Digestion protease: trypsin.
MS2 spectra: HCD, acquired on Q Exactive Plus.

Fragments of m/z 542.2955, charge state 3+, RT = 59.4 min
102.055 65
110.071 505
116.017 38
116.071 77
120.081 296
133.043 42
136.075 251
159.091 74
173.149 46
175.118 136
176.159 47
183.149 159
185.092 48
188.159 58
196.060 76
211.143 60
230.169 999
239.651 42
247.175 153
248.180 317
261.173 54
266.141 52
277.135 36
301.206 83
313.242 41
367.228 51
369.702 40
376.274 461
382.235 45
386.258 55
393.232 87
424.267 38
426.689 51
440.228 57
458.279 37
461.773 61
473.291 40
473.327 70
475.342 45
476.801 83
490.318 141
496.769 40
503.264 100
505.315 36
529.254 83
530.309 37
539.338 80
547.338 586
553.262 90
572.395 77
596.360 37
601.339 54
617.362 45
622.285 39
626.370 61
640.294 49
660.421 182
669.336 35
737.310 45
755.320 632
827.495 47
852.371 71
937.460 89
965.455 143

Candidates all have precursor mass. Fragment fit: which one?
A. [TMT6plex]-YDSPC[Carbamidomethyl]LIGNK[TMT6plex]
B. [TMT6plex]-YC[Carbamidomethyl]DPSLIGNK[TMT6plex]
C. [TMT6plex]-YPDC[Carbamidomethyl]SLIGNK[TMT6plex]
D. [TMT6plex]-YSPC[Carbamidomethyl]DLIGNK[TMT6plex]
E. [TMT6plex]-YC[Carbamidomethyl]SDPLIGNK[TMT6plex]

E
The b and y ions that match come to 7 for A, 8 for B, 7 for C, 7 for D and 10 for E.

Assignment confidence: 99%
Matched peaks:
- 133.043: immonium C(cam)
- 136.075: immonium Y
- 230.169: tag ion
- 376.274: y1
- 393.232: b1
- 473.291: y2-NH3
- 490.318: y2
- 530.309: y3-NH3
- 547.338: y3
- 553.262: b2
- 622.285: b3-H2O
- 640.294: b3
- 660.421: y4
- 737.310: b4-H2O
- 755.320: b4
- 852.371: b5
- 937.460: a6
- 965.455: b6